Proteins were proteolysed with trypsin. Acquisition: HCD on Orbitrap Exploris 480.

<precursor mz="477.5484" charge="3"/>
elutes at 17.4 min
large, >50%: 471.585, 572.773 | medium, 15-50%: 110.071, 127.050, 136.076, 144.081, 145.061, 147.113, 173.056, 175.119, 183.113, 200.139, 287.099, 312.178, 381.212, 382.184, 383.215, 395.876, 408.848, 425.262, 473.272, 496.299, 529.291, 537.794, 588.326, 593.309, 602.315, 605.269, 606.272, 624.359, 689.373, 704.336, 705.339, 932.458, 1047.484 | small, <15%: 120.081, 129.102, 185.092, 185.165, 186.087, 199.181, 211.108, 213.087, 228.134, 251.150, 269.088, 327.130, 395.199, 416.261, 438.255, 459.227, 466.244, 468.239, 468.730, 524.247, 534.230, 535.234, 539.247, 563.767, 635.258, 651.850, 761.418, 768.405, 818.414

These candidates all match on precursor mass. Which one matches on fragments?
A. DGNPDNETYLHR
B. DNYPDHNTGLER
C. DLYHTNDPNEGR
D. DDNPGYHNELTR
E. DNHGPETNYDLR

The answer is DGNPDNETYLHR, option A.

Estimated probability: 99%
Annotated peaks: 110.07: immonium H, 136.08: immonium Y, 145.06: a2, 173.06: b2, 175.12: y1, 269.09: b3-H2O, 287.10: b3, 312.18: y2, 327.13: NPD internal, 382.18: y9+++, 425.26: y3, 524.25: y8++, 563.77: y9-H2O++, 572.77: y9++, 588.33: y4, 689.37: y5, 818.41: y6, 932.46: y7, 1047.48: y8
Likely interfering peptide: QVEEALHQLHAR (3+), giving 228.13: b2, 383.22: y3, 496.30: y4, 624.36: y5, 761.42: y6